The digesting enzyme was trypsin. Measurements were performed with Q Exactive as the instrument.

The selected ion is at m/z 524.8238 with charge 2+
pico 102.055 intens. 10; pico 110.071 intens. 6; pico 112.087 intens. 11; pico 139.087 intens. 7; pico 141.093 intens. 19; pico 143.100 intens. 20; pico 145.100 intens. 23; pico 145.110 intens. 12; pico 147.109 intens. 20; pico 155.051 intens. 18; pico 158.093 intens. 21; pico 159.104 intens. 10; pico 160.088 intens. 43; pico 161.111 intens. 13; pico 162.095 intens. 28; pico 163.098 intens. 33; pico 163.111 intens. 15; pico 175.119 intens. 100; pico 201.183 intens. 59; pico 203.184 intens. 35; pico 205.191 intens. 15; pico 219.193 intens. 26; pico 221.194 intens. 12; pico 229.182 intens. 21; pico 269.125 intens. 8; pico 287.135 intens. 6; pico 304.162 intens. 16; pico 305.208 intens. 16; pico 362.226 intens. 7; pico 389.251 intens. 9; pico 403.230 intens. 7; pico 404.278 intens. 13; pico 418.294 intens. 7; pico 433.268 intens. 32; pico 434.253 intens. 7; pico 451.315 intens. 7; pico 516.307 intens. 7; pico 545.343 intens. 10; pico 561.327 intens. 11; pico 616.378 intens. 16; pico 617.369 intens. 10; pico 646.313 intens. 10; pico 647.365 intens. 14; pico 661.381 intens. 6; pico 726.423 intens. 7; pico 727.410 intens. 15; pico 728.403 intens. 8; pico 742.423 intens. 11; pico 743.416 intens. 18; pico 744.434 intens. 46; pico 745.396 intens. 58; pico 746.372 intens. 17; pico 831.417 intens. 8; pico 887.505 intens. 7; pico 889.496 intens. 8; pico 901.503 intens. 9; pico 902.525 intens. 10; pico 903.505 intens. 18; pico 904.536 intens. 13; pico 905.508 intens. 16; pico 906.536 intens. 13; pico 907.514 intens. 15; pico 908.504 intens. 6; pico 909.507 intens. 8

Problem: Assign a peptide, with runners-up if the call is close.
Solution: [iTRAQ8plex]-QAGITVR, 95%

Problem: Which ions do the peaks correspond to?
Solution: 175.119 [y1], 545.343 [y5], 616.378 [y6], 433.268 [b1], 561.327 [b3], 158.093 [y1-17], 516.307 [parent-17^2], 112.087 [immonium R-17]

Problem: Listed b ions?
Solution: b1 and b3.

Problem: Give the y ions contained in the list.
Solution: y1, y5 and y6.

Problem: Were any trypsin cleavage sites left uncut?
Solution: Zero missed sites.

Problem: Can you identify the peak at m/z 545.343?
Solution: m/z 545.343 is y5: the last 5 residues (GITVR), charge 1+.